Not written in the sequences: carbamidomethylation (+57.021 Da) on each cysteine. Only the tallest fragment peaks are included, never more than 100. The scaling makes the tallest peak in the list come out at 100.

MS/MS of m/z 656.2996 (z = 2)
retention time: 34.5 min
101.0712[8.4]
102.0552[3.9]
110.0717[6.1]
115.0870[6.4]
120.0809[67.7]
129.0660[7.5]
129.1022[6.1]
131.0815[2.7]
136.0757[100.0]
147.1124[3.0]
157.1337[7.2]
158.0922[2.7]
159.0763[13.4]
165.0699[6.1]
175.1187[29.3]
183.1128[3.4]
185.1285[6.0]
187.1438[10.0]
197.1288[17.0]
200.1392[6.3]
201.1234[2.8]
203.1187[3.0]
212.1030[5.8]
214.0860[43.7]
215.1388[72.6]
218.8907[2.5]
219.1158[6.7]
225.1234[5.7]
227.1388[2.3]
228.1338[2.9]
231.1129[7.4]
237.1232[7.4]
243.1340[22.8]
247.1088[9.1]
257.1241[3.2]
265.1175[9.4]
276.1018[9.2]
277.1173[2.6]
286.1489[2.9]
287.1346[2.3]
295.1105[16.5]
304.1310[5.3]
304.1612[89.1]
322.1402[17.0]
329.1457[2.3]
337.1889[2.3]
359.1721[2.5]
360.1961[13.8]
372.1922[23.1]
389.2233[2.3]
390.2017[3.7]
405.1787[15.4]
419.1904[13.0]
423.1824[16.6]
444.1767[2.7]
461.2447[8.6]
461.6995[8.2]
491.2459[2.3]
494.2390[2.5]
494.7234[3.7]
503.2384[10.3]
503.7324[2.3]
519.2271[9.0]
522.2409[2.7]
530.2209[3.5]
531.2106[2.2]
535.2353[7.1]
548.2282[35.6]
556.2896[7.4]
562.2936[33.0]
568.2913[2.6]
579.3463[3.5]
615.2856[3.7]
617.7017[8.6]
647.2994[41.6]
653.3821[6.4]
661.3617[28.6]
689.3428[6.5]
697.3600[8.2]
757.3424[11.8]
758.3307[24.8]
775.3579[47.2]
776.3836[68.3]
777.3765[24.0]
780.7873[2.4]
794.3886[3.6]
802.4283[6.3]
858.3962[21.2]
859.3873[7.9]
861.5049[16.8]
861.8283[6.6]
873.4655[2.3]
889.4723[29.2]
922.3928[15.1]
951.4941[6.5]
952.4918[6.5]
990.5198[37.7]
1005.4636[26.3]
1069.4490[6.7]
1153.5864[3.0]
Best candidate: EIFM(ox)QVEDER [high, 99%]
Modified residues: oxidation on M4 | Calculated monoisotopic mass: 1310.5813 Da | Explained intensity: 44% | Source protein: Myosin-10 (Myh10, Q61879) | Protein positions: 1853-1862 | Measured neutral mass: 1310.585 Da | Stretches of unproven order: E1-I2
Interpreted peaks:
* 101.07 = immonium Q
* 102.06 = a1
* 120.08 = immonium F
* 158.09 = y1-NH3
* 175.12 = y1
* 215.14 = a2
* 225.12 = b2-H2O
* 243.13 = b2
* 286.15 = y2-H2O
* 287.13 = y2-NH3
* 304.16 = y2
* 372.19 = b3-H2O
* 390.20 = b3
* 419.19 = y3
* 461.70 = y7^2+
* 503.24 = y8-CH4SO^2+
* 519.23 = b4-H2O
* 522.24 = internal FM(ox)QV
* 530.22 = y4-H2O
* 535.24 = y8^2+
* 548.23 = y4
* 647.30 = y5
* 757.34 = y6-H2O
* 758.33 = y6-NH3
* 775.36 = y6
* 858.40 = y7-CH4SO
* 922.39 = y7
* 1005.46 = y8-CH4SO

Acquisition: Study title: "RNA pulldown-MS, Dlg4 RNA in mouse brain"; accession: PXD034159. Material from Mus musculus was analysed. Conditions of this sample: material: brain lysate; extract: RNA pulldown eluate (biotin elution). Protease for the digest: trypsin. The data come from Q Exactive HF.